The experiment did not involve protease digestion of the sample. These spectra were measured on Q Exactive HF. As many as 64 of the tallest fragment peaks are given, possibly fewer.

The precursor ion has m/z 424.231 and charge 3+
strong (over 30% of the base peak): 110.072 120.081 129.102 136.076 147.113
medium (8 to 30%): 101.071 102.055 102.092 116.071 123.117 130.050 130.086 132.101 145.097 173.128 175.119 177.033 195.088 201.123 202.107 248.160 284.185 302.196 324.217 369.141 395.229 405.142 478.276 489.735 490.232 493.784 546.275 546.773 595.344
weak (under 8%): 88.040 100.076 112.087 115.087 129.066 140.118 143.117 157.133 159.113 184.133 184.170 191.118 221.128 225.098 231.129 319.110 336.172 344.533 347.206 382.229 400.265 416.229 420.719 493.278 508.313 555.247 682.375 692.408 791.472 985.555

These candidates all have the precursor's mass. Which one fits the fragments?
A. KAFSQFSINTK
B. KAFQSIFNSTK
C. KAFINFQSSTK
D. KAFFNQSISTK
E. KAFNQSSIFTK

(E)
Match counts for b and y ions: 3 for A, 3 for B, 3 for C, 3 for D and 8 for E.

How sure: high
Peak identities:
m/z 147.113: y1
m/z 248.160: y2
m/z 395.229: y3
m/z 508.313: y4
m/z 595.344: y5
m/z 682.375: y6
m/z 347.206: b3
m/z 231.129: b4++
m/z 129.102: y1-H2O
m/z 130.086: y1-NH3
m/z 116.071: y2-NH3++
m/z 101.071: immonium Q
m/z 120.081: immonium F